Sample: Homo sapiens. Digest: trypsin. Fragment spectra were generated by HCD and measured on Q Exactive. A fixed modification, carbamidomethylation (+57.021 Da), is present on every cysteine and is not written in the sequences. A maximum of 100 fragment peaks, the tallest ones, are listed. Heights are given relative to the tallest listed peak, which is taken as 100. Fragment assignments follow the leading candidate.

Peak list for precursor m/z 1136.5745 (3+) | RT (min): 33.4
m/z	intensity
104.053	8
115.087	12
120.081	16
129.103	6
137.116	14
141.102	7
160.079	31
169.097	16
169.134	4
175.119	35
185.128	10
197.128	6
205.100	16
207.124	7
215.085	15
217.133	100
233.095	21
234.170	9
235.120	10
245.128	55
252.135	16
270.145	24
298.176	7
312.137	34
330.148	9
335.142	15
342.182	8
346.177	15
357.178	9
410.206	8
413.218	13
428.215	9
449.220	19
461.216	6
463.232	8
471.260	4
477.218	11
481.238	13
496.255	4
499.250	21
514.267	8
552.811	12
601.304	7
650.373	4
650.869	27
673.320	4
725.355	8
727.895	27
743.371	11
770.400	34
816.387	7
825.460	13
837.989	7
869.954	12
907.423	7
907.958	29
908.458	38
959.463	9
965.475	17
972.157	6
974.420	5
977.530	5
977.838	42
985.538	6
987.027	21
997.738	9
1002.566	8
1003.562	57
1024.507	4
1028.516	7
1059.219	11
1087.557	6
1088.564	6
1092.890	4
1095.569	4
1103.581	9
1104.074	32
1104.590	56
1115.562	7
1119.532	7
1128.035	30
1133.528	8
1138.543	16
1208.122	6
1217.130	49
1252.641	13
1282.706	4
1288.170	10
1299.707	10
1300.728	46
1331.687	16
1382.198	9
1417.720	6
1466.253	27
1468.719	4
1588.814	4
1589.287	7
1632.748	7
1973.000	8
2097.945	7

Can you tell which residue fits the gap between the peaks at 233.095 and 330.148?
The two peaks differ by 97.053; this matches proline (P), residue mass 97.053.

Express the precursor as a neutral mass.
3406.702 Da, the result of (m/z minus 1.00728) times 3.

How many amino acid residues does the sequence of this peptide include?
33 residues in total.

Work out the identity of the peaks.
  185.13 y_1 +R(+10.01)
  770.40 y_7
  1003.56 y_9 +PK(+8.01)
  552.81 y_10^2 +T
  1300.73 y_12 +PV
  650.87 y_12^2
  987.03 y_19^2
  1104.07 y_21^2 +PH
  1217.13 y_23^2 +PE
  1252.64 y_24^2 +A
  1288.17 y_25^2 +A
  1331.69 y_26^2 +S
  1382.20 y_27^2 +T
  1417.72 y_28^2 +A
  1466.25 y_29^2 +P
  1092.89 y_32^3 +TPF
  233.10 b_2 +MT
  330.15 b_3 +P
  477.22 b_4 +F
  985.54 y_9-H2O
  1282.71 y_12-H2O
  1095.57 y_21-NH3^2
  1208.12 y_23-H2O^2
  215.09 b_2-H2O
  312.14 b_3-H2O
  205.10 a_2
  449.22 a_4
  252.14 internal PAT-H2O
  270.15 internal PAT
  298.18 internal PVT
  342.18 internal PFP
  346.18 internal TPF
  357.18 internal PATS
  413.22 internal PFPA
  428.22 internal PATSA
  461.22 internal PEPH
  499.25 internal PATSAA
  514.27 internal PFPAT
  104.05 immonium M
  120.08 immonium F

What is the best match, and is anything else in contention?
MTPFPATSAAPEPHPSTSTAQPVTPK(+8.01)PTSQATR(+10.01) [99%]